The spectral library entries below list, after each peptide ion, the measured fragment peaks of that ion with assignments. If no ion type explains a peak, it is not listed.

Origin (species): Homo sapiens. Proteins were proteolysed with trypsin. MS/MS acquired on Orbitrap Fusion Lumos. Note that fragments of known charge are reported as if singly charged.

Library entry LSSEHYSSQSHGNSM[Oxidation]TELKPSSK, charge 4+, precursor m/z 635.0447
110.071[21.8] (Imm-H)
129.102[35.7] (y1-H2O)
130.086[7.6] (y1-NH3)
147.113[8.6] (y1)
173.128[12.9] (a2)
201.123[9.2] (b2)
234.145[9.8] (y2)
272.127[8.5] (PSS internal)
321.177[7.5] (y3)
354.142[6.8] (SEH internal)
400.219[14.7] (y4-H2O)
418.231[100.0] (y4)
441.174[6.3] (SSEH internal)
526.262[7.1] (a5)
528.314[6.9] (y5-H2O)
546.326[24.3] (y5)
554.257[13.9] (b5)
659.411[31.3] (y6)
707.809[7.3] (b13++)
717.323[14.0] (b6)
770.444[7.2] (y7-H2O)
788.451[10.1] (y7)
889.503[15.0] (y8)
1019.453[6.5] (b9)
1088.463[6.4] (b10-H2O)
1106.476[7.8] (b10)
1294.634[18.7] (y12)
1483.624[27.6] (b14-H2O)
1501.639[35.7] (b14)
1630.664[11.6] (b15-H2O)
1648.677[14.4] (b15)
1731.706[12.7] (b16-H2O)
1749.714[11.0] (b16)
1756.841[8.6] (y17-CH4SO)
1820.848[16.6] (y17)
1860.749[13.7] (b17-H2O)
1878.761[19.5] (b17)
1919.902[11.0] (y18-CH4SO)
1983.907[20.4] (y18)
1991.852[7.8] (b18)
2102.961[12.2] (y19-H2O)
2120.974[20.5] (y19)
2273.039[9.3] (y21-CH4SO)
2337.042[27.5] (y21)
2360.076[33.2] (y22-CH4SO)
2406.061[15.1] (y22-H2O)
2424.081[41.3] (y22)
2537.172[27.0] (precursor)
Chance of being right: 99%